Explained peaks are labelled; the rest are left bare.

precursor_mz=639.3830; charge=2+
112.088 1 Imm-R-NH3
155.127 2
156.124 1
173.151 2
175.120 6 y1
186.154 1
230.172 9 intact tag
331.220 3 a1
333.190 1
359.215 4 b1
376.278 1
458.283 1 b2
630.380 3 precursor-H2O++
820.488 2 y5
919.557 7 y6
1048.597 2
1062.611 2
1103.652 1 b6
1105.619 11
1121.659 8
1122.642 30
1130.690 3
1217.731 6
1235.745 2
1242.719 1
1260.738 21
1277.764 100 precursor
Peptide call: [TMT6plex]-EVSNSK[TMT6plex]R, probability 0.90
Mods: a TMT 6/10/11-plex tag on the N-terminus and a TMT 6/10/11-plex tag on K6 | Intensity explained: 59% | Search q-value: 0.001 | Source protein: DctP family TRAP transporter solute-binding subunit (H16_A1328, Q0KC03) | Residues: 156-162 | Order not shown by the fragments: S3-K6

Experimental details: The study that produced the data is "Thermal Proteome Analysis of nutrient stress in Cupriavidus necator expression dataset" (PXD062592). Sampled organism(s): Cupriavidus necator H16. Experimental condition: strain: H16; material: cells. Proteolysis: trypsin. Recorded on Q Exactive. Fragment m/z values are singly charged equivalents where a charge could be assigned, and as recorded otherwise.